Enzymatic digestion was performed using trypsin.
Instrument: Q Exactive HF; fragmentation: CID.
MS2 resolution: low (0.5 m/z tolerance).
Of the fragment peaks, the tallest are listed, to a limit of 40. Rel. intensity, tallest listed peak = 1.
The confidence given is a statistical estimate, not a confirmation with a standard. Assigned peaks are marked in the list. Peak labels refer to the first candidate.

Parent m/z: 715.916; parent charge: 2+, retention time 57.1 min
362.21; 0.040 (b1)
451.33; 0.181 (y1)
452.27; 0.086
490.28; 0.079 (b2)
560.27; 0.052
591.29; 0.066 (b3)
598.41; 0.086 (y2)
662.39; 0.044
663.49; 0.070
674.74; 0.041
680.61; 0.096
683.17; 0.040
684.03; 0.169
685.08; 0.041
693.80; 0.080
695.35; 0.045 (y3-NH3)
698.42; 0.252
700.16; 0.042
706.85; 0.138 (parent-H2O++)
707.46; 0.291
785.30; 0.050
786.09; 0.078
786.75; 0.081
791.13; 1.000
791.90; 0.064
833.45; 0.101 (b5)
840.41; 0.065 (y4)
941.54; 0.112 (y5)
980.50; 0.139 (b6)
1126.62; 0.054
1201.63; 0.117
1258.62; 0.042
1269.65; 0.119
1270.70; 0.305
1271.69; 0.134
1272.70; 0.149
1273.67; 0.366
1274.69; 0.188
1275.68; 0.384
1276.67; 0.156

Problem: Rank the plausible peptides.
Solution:
  (tmtpro)-GQTQNFK(tmtpro) (confidence 0.95)

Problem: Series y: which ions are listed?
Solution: y1, y2, y4 and y5.